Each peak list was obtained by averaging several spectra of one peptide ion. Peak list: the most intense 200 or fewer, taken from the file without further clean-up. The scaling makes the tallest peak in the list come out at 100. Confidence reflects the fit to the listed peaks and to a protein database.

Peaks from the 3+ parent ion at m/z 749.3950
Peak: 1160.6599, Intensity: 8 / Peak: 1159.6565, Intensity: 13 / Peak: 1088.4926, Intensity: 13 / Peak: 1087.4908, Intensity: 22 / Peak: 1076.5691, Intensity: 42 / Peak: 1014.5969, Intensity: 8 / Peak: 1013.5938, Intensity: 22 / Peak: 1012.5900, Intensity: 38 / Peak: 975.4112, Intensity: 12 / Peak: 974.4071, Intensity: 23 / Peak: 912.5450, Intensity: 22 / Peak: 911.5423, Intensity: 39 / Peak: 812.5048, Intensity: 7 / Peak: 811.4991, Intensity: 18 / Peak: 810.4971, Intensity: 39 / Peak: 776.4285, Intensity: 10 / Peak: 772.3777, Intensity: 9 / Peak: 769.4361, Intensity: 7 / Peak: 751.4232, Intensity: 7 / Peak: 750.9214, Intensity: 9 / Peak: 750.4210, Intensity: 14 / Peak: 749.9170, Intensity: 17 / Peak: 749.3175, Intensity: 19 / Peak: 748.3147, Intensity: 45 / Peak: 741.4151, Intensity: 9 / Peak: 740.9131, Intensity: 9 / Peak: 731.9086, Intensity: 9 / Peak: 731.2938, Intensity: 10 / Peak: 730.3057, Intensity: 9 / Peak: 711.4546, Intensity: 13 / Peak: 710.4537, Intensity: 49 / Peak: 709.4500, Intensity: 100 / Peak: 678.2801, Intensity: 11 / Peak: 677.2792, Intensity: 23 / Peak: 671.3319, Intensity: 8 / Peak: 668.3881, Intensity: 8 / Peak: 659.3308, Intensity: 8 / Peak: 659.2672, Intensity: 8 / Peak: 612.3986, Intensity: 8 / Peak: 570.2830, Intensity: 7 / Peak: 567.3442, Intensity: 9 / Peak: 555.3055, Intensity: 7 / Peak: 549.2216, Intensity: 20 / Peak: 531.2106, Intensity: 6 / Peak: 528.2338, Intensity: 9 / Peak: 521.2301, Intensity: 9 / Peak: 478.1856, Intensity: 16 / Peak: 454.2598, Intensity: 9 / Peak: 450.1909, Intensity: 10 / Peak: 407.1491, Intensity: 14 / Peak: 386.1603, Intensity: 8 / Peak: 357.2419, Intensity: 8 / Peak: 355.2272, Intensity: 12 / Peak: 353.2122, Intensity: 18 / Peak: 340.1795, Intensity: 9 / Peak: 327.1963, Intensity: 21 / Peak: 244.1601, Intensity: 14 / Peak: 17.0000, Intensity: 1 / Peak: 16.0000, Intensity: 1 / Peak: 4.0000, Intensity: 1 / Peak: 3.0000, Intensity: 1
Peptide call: GYADAAQAPELFTTTPALAIPK - 0.99
Modifications: none
Share of listed intensity explained: 72%
Bond coverage: 13 of 21
Peaks accounted for: 244.1601 is y2, 340.1795 is internal PEL, 353.2122 is internal PALA, 355.2272 is y7^2, 357.2419 is y3, 386.1603 is internal DAAQ, 407.1491 is b4, 450.1909 is a5, 478.1856 is b5, 521.2301 is a6, 531.2106 is b6-H2O, 549.2216 is b6, 612.3986 is y6, 659.2672 is b7-H2O, 677.2792 is b7, 678.2801 is b7 isotope, 709.4500 is y7, 710.4537 is y7 isotope, 711.4546 is y7 2nd isotope, 730.3057 is b8-H2O, 731.2938 is b8-NH3, 740.9131 is y14-H2O^2, 741.4151 is y14-H2O^2 isotope, 776.4285 is y15-H2O^2, 810.4971 is y8, 811.4991 is y8 isotope, 812.5048 is y8 2nd isotope, 911.5423 is y9, 912.5450 is y9 isotope, 974.4071 is b10, 975.4112 is b10 isotope, 1012.5900 is y10, 1013.5938 is y10 isotope, 1014.5969 is y10 2nd isotope, 1087.4908 is b11, 1088.4926 is b11 isotope, 1159.6565 is y11, 1160.6599 is y11 isotope

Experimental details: Species: Zea mays. The spectra were recorded with CID fragmentation.